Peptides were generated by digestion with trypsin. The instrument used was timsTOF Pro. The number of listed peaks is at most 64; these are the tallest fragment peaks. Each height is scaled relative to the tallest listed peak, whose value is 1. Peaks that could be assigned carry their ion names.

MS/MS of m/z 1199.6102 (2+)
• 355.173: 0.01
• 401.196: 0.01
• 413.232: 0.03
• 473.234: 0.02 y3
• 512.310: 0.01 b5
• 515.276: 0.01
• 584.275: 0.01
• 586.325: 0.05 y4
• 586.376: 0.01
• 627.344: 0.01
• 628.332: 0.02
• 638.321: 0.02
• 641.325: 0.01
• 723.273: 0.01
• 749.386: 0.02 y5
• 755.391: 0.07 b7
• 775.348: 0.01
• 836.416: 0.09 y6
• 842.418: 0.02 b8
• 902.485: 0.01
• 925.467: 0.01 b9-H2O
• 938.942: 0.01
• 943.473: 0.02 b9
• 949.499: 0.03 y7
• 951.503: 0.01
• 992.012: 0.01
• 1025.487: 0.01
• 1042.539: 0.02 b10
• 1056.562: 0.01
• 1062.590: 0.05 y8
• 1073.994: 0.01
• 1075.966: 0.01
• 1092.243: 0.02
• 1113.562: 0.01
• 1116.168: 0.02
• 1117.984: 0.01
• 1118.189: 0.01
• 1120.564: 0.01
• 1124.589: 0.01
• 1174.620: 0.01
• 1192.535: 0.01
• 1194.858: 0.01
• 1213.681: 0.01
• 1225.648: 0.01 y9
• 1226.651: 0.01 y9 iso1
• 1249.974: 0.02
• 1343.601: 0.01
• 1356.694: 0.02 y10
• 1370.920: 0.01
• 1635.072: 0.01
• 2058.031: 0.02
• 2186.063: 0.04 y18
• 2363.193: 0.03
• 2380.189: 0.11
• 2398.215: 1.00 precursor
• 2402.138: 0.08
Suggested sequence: LVEGLDQSTVMYLISYIYYK 99%
PTMs: none; Formula: C113H172N22O33S; Observed mass: 2397.206 Da